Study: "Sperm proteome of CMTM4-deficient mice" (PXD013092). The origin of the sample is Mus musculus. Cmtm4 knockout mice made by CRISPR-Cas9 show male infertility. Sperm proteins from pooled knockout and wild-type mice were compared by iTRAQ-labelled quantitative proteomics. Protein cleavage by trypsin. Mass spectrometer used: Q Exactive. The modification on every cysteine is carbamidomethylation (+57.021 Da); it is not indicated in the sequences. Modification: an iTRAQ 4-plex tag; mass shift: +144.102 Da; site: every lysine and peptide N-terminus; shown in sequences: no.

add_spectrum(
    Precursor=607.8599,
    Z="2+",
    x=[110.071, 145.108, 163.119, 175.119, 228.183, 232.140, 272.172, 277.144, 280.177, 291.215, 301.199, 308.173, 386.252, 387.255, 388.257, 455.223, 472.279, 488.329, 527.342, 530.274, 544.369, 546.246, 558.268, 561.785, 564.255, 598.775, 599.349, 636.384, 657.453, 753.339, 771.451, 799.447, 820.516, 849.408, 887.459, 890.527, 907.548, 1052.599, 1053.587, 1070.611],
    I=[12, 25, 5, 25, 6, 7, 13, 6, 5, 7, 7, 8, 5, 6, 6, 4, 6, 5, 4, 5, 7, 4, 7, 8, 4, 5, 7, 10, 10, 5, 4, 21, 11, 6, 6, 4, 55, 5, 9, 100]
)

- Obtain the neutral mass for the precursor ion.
  That works out to 1213.705 Da: (m/z − 1.00728) × 2.

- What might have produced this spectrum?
  YSYLKPR
Estimated confidence: very high

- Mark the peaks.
  907.548 -> y6, 145.108 -> whole tag, 175.119 -> y1, 272.172 -> y2, 820.516 -> y5, 657.453 -> y4, 636.384 -> int. SYLK, 308.173 -> b1, 544.369 -> y3, 558.268 -> b3, 599.349 -> precursor-NH3++, 472.279 -> b5++, 530.274 -> a3, 280.177 -> a1, 890.527 -> y6-NH3, 527.342 -> y3-NH3

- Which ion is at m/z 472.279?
  The peak at m/z 472.279 belongs to b5++, i.e. the first 5 residues (YSYLK), charge 2+.

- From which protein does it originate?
  ATP synthase F(0) complex subunit e, mitochondrial (Atp5me, Q06185), residues 30 to 36.

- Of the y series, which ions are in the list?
  y1, y2, y3, y4, y5 and y6.